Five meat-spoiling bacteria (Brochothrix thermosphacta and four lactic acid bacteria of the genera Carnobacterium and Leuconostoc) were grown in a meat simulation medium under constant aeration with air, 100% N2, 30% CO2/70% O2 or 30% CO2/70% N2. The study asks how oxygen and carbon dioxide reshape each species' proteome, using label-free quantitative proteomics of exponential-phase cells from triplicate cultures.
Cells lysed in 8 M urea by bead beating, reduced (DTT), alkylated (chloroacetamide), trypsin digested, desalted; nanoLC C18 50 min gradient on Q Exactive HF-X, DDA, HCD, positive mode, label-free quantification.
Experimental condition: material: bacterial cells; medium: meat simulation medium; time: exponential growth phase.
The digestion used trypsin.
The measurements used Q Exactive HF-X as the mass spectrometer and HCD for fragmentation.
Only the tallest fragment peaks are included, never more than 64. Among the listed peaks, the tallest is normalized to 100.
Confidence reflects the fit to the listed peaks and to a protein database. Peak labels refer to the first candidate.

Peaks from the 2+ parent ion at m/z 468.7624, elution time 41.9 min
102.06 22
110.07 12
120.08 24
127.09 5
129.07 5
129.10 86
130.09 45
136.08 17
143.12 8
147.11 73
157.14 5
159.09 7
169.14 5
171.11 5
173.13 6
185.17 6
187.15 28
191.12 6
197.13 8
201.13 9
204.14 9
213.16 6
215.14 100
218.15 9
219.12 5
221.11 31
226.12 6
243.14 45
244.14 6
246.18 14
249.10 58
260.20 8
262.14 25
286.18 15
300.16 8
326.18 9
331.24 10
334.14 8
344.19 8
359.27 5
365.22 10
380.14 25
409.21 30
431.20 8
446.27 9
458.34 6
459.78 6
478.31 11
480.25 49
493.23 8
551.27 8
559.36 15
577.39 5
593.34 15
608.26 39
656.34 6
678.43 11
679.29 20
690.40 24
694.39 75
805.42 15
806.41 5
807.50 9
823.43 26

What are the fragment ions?
147.11 = y1 +K | 262.14 = y2 +D | 409.21 = y3 +F | 480.25 = y4 +A | 593.34 = y5 +I | 694.39 = y6 +T | 823.43 = y7 +E | 243.14 = b2 +LE | 344.19 = b3 +T | 129.10 = y1-H2O | 130.09 = y1-NH3 | 805.42 = y7-H2O | 326.18 = b3-H2O | 215.14 = a2 | 191.12 = internal AF-CO | 219.12 = internal AF | 286.18 = internal TIA | 334.14 = internal AFD | 102.06 = imm(E) | 120.08 = imm(F)

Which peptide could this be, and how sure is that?
LETIAFDK
Est. probability: 0.99
Close rivals: -

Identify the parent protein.
Cd(2+)-exporting ATPase (cadA, A0AAW8RFE8, Carnobacterium divergens), residues 393 to 400 (not unique: other genes encoding it, 1).

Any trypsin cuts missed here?
None.

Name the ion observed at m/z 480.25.
The signal at m/z 480.25 is annotated y4: the last 4 residues (AFDK), charge 1+.

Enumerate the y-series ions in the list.
y1, y2, y3, y4, y5, y6 and y7.